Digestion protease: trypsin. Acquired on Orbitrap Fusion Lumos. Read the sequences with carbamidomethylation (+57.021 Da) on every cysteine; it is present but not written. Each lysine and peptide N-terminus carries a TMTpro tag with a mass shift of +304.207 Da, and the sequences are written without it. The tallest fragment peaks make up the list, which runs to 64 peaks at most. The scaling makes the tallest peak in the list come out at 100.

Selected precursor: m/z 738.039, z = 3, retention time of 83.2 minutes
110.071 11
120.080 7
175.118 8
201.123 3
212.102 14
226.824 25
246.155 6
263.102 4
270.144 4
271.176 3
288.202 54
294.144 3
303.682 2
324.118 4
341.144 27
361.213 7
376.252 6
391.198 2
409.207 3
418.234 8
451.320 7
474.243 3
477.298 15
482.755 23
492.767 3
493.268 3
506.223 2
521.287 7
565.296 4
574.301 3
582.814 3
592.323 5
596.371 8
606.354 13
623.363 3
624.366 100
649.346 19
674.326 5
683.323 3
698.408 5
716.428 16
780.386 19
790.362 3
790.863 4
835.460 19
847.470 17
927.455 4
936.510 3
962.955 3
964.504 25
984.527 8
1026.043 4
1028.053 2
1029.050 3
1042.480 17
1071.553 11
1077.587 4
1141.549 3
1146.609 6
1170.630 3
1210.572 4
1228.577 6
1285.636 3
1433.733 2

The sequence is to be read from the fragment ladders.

The precursor ion (m/z 738.039, charge 3+) has a neutral mass of 2211.095 Da.

y ladder from the C-terminus, baseline water + proton = 19.018:
y1 175.118: +156.100 = R
y2 288.202: +113.084 = L/I
y? 716.428: +428.226 = an open gap
y? 847.470: +131.042 = M
y? 984.527: +137.057 = H
y? 1071.553: +87.026 = S
y? 1170.630: +99.077 = V
Taking the last y ion from MH+ leaves 1041.47 = an open gap

Stepping through the b ions from the N-terminus, beginning from a proton (1.007):
b2 521.287: +520.280 = a gap that could be D + T, or E + S, after taking off the terminal +304.21
b3 592.323: +71.036 = A
b4 649.346: +57.023 = G
b5 780.386: +131.040 = M
b6 927.455: +147.069 = F
b7 1042.480: +115.025 = D
b8 1141.549: +99.069 = V
b9 1228.577: +87.028 = S

These singly charged ions give only part of the sequence: <gap 520.280>AGMFDVSHM<gap 428.226>LR. Mass does not tell L from I, so L stands for either.

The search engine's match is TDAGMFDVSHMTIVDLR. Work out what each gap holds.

[TMTpro]-TD accounts for the 520.280 gap (calc. 520.282).
TIVD accounts for the 428.226 gap (calc. 428.227).
The peptide's calculated mass is 2211.099 Da.

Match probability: 0.99
Assignments: y1 = 175.118; y2 = 288.202; y6 = 716.428; y7 = 847.470; y8 = 984.527; y8^2 = 492.767; y9 = 1071.553; y10 = 1170.630; b2 = 521.287; b3 = 592.323; b4 = 649.346; b5 = 780.386; b6 = 927.455; b7 = 1042.480; b8 = 1141.549; b9 = 1228.577; b10^2 = 683.323; b15^2 = 962.955; y2-17 = 271.176; b9-18 = 1210.572; b12-18^2 = 790.362; H immonium = 110.071; F immonium = 120.080; y8^2 M+1 = 493.268; b12-18^2 M+1 = 790.863